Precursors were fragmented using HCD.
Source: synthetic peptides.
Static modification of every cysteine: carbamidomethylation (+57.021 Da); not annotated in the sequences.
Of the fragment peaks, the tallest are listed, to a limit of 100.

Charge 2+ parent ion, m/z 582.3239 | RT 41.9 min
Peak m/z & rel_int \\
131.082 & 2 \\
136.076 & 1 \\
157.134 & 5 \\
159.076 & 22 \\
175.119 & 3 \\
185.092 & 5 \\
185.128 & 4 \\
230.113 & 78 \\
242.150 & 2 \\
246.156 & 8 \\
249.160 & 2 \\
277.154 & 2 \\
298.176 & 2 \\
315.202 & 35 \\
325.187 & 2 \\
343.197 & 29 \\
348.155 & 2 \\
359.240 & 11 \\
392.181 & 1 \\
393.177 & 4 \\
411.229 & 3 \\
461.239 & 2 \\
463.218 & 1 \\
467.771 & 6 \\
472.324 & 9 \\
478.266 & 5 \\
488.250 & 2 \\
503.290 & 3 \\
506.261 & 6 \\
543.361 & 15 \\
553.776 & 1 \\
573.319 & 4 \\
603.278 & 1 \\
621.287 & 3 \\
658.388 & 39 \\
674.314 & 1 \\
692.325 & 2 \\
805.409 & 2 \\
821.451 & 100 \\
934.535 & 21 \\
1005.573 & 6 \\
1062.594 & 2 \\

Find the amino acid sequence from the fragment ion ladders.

Charge 2+ and m/z 582.3239 put the neutral mass of the precursor at 1162.633 Da.

y series from the C-terminal end, starting value H2O + H+ (19.018):
y1 175.119: +156.101 = R
y2 246.156: +71.037 = A
y3 359.240: +113.084 = L/I
y4 472.324: +113.084 = L/I
y5 543.361: +71.037 = A
y6 658.388: +115.027 = D
y7 821.451: +163.063 = Y
y8 934.535: +113.084 = L/I
y9 1005.573: +71.038 = A
y10 1062.594: +57.021 = G
Whole peptide (MH+) minus the last y ion: 101.05 = T

b ladder, starting at 1.007 for a proton, read from the N-terminus:
b2 159.076: +158.069 = possibly A + S, or G + T
b3 230.113: +71.037 = A
b4 343.197: +113.084 = L/I
b5 506.261: +163.064 = Y
b6 621.287: +115.026 = D
b7 692.325: +71.038 = A
b8 805.409: +113.084 = L/I
The whole peptide (MH+ - H2O) lies 340.22 above the last b ion, matching a gap that this step does not resolve

Peptide match TGAIYDAILAR; calc. mass 1162.635 Da. The masses do not tell L from I, so that choice is not read from the ladders.

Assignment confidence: 99%
Interpreted peaks: 131.082 a2; 136.076 imm. Y; 157.134 AI-CO internal; 159.076 b2; 175.119 y1; 185.128 AI internal; 230.113 b3; 242.150 GAI internal; 246.156 y2; 249.160 IY-CO internal; 277.154 IY internal; 315.202 a4; 325.187 b4-H2O; 343.197 b4; 359.240 y3; 392.181 IYD internal; 411.229 y7++; 463.218 AIYD internal; 467.771 y8++; 472.324 y4; 478.266 a5; 488.250 b5-H2O; 503.290 y9++; 506.261 b5; 543.361 y5; 573.319 p-H2O++; 603.278 b6-H2O; 621.287 b6; 658.388 y6; 674.314 b7-H2O; 692.325 b7; 805.409 b8; 821.451 y7; 934.535 y8; 1005.573 y9; 1062.594 y10